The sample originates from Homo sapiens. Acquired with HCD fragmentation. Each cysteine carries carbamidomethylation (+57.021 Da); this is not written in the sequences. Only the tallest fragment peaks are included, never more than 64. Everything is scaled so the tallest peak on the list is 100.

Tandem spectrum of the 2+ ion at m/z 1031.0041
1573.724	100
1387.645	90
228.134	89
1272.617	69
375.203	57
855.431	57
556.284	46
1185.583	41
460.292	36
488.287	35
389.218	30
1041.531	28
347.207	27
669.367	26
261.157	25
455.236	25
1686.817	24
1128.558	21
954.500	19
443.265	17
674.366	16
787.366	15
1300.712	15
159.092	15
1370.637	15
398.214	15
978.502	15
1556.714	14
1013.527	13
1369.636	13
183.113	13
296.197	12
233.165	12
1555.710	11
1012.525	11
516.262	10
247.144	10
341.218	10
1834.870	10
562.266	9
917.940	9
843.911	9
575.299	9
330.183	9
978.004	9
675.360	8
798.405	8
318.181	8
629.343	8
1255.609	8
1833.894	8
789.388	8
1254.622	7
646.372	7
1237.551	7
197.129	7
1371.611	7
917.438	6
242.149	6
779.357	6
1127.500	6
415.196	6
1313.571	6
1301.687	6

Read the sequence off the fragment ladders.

The precursor's neutral mass is 2059.994 Da, given m/z 1031.0041 and charge 2+.

Reading the y ions from the C-terminus, with water plus a proton (19.018) as the start:
y2 261.157: +242.139 = a mass that would fit E + L/I, or K + N
y3 398.214: +137.057 = H
y4 455.236: +57.022 = G
y5 556.284: +101.048 = T
y6 669.367: +113.083 = L/I
y7 798.405: +129.038 = E
y8 855.431: +57.026 = G
y9 954.500: +99.069 = V
y10 1041.531: +87.031 = S
y11 1128.558: +87.027 = S
y12 1185.583: +57.025 = G
y13 1272.617: +87.034 = S
y14 1387.645: +115.028 = D
y15 1573.724: +186.079 = W
y16 1686.817: +113.093 = L/I
Difference between MH+ and the last y ion: 374.18 = residues not identified by this step

b series, read from the N-terminus, starting from a proton (1.007):
b? 228.134: +227.127 = a mass that would fit A + R, or L/I + N, or Q + V
b? 375.203: +147.069 = F
b? 488.287: +113.084 = L/I
b? 674.366: +186.079 = W
b? 789.388: +115.022 = D

Reading, N- to C-terminus: (227.127 Da)FLWDSGSSVGELTGH(242.139 Da) (unresolved stretches are given as masses). L is written for L/I.

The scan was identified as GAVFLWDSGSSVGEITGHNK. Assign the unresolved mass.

The gap of 227.127 is GAV, calculated 227.127.
The gap of 242.139 is NK, calculated 242.138.
Total: 2059.996 Da calculated, 2059.994 Da from the precursor.

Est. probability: 99%
Fragment ions: 261.16 y2, 398.21 y3, 455.24 y4, 556.28 y5, 669.37 y6, 798.41 y7, 855.43 y8, 954.50 y9, 1041.53 y10, 1128.56 y11, 1185.58 y12, 1272.62 y13, 1387.65 y14, 1573.72 y15, 787.37 y15^2, 1686.82 y16, 843.91 y16^2, 917.44 y17^2, 228.13 b3, 375.20 b4, 488.29 b5, 674.37 b6, 789.39 b7, 1369.64 y14-H2O, 1555.71 y15-H2O, 347.21 a4, 460.29 a5, 646.37 a6, 247.14 internal-VF, 318.18 internal-AVF, 415.20 internal-LWD, 562.27 internal-FLWD, 159.09 imm. W, 917.94 y17^2 iso1, 1370.64 y14-H2O iso1, 1556.71 y15-H2O iso1